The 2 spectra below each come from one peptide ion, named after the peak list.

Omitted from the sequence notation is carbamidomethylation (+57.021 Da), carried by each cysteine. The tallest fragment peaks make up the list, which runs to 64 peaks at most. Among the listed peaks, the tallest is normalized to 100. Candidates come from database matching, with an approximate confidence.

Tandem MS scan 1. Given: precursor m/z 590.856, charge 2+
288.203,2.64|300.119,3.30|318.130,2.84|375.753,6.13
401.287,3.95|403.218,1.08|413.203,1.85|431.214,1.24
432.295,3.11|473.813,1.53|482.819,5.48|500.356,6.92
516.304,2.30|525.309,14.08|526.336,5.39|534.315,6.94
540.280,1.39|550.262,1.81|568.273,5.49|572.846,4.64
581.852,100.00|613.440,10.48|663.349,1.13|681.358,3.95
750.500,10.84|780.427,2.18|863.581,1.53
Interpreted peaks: 288.203 -> y2 +RL; 401.287 -> y3 +L; 500.356 -> y4 +V; 613.440 -> y5 +L; 750.500 -> y6 +H; 375.753 -> y6++; 863.581 -> y7 +L; 432.295 -> y7++; 482.819 -> y8++ +T; 526.336 -> y9++ +S; 318.130 -> b3 +EST; 431.214 -> b4 +L; 568.273 -> b5 +H; 681.358 -> b6 +L; 780.427 -> b7 +V; 525.309 -> b9++ +LR; 473.813 -> y8-H2O++; 300.119 -> b3-H2O; 413.203 -> b4-H2O; 550.262 -> b5-H2O; 663.349 -> b6-H2O; 516.304 -> b9-H2O++; 403.218 -> a4; 540.280 -> a5; 581.852 -> p-H2O++
Leading candidate: ESTLHLVLRL
P(correct): 0.99
Also possible: none in contention
Mods: none

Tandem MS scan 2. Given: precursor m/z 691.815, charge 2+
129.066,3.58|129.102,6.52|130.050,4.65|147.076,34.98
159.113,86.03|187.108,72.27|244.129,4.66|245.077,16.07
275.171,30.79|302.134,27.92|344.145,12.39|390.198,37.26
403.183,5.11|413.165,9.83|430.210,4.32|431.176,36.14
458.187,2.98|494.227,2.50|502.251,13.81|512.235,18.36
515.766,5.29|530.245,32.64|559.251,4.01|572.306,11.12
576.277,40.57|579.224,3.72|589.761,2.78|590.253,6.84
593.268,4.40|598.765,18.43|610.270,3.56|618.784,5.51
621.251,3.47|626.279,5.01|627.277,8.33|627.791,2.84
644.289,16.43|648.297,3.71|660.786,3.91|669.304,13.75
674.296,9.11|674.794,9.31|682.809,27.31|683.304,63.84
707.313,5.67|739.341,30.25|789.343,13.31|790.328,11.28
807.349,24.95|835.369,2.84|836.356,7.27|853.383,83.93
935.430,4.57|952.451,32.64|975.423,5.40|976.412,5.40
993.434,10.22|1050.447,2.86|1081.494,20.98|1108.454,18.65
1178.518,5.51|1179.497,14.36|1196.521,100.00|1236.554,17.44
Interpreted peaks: 147.076 -> y1 +Q; 275.171 -> y2 +K; 390.198 -> y3 +D; 576.277 -> y4 +W; 739.341 -> y5 +Y; 853.383 -> y6 +N; 952.451 -> y7 +V; 1081.494 -> y8 +E; 1196.521 -> y9 +D; 598.765 -> y9++; 648.297 -> y10++ +V; 187.108 -> b2 +SV; 302.134 -> b3 +D; 431.176 -> b4 +E; 530.245 -> b5 +V; 644.289 -> b6 +N; 807.349 -> b7 +Y; 993.434 -> b8 +W; 1108.454 -> b9 +D; 1236.554 -> b10 +K; 618.784 -> b10++; 129.066 -> y1-H2O; 130.050 -> y1-NH3; 559.251 -> y4-NH3; 835.369 -> y6-H2O; 836.356 -> y6-NH3; 935.430 -> y7-NH3; 1178.518 -> y9-H2O; 1179.497 -> y9-NH3; 589.761 -> y9-H2O++; 590.253 -> y9-NH3++; 413.165 -> b4-H2O; 512.235 -> b5-H2O; 626.279 -> b6-H2O; 789.343 -> b7-H2O; 790.328 -> b7-NH3; 975.423 -> b8-H2O; 976.412 -> b8-NH3; 610.270 -> b10-NH3++; 159.113 -> a2; 403.183 -> a4; 502.251 -> a5; 682.809 -> p-H2O++; 683.304 -> p-NH3++; 244.129 -> internal DK; 245.077 -> internal DE; 344.145 -> internal VDE; 430.210 -> internal WDK; 458.187 -> internal DEVN; 593.268 -> internal YWDK
Leading candidate: SVDEVNYWDKQ
P(correct): 0.99
Also possible: none in contention
Mods: none

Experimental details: Conditions of this sample: run type: standard. Fragmented by HCD. Material: synthetic peptides.